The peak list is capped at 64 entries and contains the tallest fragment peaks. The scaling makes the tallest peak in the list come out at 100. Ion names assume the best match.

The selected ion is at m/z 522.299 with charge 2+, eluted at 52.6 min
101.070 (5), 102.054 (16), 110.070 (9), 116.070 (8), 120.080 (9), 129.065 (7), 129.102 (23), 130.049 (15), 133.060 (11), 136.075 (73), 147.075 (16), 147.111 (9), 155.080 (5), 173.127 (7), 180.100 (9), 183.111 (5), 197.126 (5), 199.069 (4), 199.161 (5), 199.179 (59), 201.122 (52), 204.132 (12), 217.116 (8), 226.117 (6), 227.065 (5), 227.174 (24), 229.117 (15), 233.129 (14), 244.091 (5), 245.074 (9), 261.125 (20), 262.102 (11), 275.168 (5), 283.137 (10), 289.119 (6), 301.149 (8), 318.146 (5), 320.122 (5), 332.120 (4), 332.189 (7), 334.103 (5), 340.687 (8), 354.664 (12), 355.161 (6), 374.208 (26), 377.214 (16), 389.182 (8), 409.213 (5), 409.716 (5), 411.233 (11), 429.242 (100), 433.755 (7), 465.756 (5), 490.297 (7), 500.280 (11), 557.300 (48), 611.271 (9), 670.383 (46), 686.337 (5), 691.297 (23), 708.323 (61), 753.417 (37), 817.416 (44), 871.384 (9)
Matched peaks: {"y(1)-H2O": 129.102, "y(1)": 147.111, "a(2)": 199.179, "y(2)": 204.132, "internal-GAP": 226.117, "b(2)": 227.174, "y(3)": 275.168, "internal-GAPG": 283.137, "internal-M(ox)LG": 318.146, "y(4)": 332.189, "b(3)": 374.208, "y(9)-CH4SO(2+)": 377.214, "internal-M(ox)LGA": 389.182, "y(9)(2+)": 409.213, "y(9)(2+)+i": 409.716, "y(5)": 429.242, "y(10)-CH4SO(2+)": 433.755, "y(10)(2+)": 465.756, "parent-CH4SO(2+)": 490.297, "y(6)": 500.280, "y(7)": 557.300, "y(8)": 670.383, "y(9)-CH4SO": 753.417, "y(9)": 817.416}
Candidates, best first:
* IIM(ox)LGAPGAGK, 99%
Modified residues: oxidation on M3; Theoretical neutral mass: 1042.5845 Da; Bond coverage: 10 of 10; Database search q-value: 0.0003; Source protein: Adenylate kinase (adk, A0ABX6JBR7); Precursor neutral mass: 1042.583 Da; Residues whose order the peaks leave open: none

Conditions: The biological source of the sample is Blautia producta ATCC 27340 = DSM 2950. Experimental condition: strain: DSM 2950; genome: CP039126; material: cells; time: exponential phase; medium: YCFA; extract: low-molecular-weight fraction, basic depletion (ACN/TEAB). Digestion: trypsin. Ion dissociation was performed by HCD.